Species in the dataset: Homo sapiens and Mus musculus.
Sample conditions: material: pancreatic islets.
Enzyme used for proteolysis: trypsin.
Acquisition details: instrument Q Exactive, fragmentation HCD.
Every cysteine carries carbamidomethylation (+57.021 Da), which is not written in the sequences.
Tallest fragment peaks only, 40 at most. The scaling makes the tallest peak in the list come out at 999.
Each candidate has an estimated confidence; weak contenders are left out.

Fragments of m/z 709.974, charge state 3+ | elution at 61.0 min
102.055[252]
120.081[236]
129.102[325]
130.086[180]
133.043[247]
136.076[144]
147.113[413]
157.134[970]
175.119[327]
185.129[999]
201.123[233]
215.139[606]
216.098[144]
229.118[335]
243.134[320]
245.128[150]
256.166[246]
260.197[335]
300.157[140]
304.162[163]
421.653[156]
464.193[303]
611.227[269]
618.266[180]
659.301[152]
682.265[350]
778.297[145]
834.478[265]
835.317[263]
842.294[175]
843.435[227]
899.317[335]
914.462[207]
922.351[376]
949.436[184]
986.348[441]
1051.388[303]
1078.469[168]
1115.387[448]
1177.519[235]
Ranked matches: {"ALASGGSALDAVESGCAM[Oxidation]CER": 0.99}
Modified residues: oxidation on M18
Chemical formula: C82H138N26O34S3
Matched intensity: 67%
Bond coverage: 12 of 20
Measured neutral mass: 2126.900 Da
Labelled peaks: immonium E (102.055) | immonium C(cam) (133.043) | a2 (157.134) | y1 (175.119) | b2 (185.129) | LD-28 internal (201.123) | ASG internal (216.098) | LD internal (229.118) | b3 (256.166) | ALD internal (300.157) | y2 (304.162) | y6^2 (421.653) | y3 (464.193) | y4 (611.227) | y5-64 (618.266) | y5 (682.265) | y6-64 (778.297) | y7-64 (835.317) | y6 (842.294) | y7 (899.317) | b11 (914.462) | y8-64 (922.351) | y8 (986.348) | y9-64 (1051.388) | y9 (1115.387)